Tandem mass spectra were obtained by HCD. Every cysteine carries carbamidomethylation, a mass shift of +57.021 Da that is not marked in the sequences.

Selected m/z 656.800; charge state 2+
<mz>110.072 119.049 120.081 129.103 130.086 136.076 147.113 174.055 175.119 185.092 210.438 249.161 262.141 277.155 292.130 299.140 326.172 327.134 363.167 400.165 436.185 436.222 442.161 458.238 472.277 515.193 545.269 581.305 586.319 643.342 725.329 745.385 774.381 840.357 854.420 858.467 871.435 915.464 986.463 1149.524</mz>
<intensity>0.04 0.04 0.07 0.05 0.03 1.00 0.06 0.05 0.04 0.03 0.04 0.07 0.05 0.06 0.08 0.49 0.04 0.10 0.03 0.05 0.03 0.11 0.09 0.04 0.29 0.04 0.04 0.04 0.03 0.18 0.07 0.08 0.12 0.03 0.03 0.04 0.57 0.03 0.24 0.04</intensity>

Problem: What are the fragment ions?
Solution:
y_1 +K: 147.113
y_2 +D: 262.141
y_4 +PL: 472.277
y_5 +N: 586.319
y_6 +G: 643.342
y_7 +M: 774.381
y_8 +P: 871.435
y_8^2: 436.222
y_9 +D: 986.463
y_10 +Y: 1149.524
b_2 +YY: 327.134
b_3 +D: 442.161
y_1-H2O: 129.103
y_1-NH3: 130.086
a_2: 299.140
PLD internal: 326.172
PMGN internal: 400.165
Imm-Y: 136.076

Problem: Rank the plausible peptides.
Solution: YYDPMGNPLDK - confident, 99%

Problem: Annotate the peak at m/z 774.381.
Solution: The peak at m/z 774.381 is assigned to y_7, which represents the last 7 residues (MGNPLDK), charge 1+.

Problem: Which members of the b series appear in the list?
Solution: b2 and b3.

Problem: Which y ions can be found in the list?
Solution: y1, y2, y4, y5, y6, y7, y8, y9 and y10.